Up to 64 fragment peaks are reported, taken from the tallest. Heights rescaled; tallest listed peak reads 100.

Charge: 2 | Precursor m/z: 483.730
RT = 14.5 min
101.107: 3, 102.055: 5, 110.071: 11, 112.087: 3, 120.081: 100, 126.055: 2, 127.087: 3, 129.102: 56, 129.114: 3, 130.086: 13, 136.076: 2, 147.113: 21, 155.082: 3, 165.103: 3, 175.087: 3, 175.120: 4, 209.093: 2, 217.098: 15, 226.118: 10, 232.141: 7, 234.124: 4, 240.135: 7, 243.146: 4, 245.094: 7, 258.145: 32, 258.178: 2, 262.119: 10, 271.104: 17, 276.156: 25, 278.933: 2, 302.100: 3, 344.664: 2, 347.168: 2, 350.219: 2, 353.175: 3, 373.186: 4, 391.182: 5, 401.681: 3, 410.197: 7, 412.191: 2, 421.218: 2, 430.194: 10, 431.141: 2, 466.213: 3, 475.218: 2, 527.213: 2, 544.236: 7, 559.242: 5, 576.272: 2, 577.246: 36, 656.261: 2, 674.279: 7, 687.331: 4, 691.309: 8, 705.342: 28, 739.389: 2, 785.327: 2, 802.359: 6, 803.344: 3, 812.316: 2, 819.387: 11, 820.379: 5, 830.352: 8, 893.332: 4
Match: FNKGEDEK (99%)
Modifications: none | Calculated mass: 965.4454 Da | Intensity explained: 73% | Bonds covered: 6 of 7 | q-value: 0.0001 | Organism: Bombyx mori | Neutral mass: 965.445 Da | Residues the ladder does not order: G4-E5
Interpreted peaks: Imm-F at 120.081; y1-H2O at 129.102; y5 at 577.246; y2-H2O at 258.145; y6 at 705.342; y2 at 276.156; y1 at 147.113; y1-NH3 at 130.086; y7 at 819.387; b2 at 262.119; internal KGED at 430.194; b6 at 691.309; b2-NH3 at 245.094; y7++ at 410.197; b6-NH3 at 674.279; y7-NH3 at 802.359; y3 at 391.182; Imm-E at 102.055; internal NK at 243.146; b3-NH3 at 373.186; a2 at 234.124; y6-H2O at 687.331; Imm-K at 101.107; internal GED at 302.100; y7-NH3++ at 401.681; y6++ at 353.175; internal GEDE at 431.141; prec-NH3++ at 475.218; y6-NH3++ at 344.664

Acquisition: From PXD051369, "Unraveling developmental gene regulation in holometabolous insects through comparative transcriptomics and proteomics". Sample origin: Bombyx mori. Experimental condition: material: whole animal; time: egg, freshly laid (white); stage: egg. The enzyme used for digestion was trypsin. Acquisition: HCD on Orbitrap Exploris 480.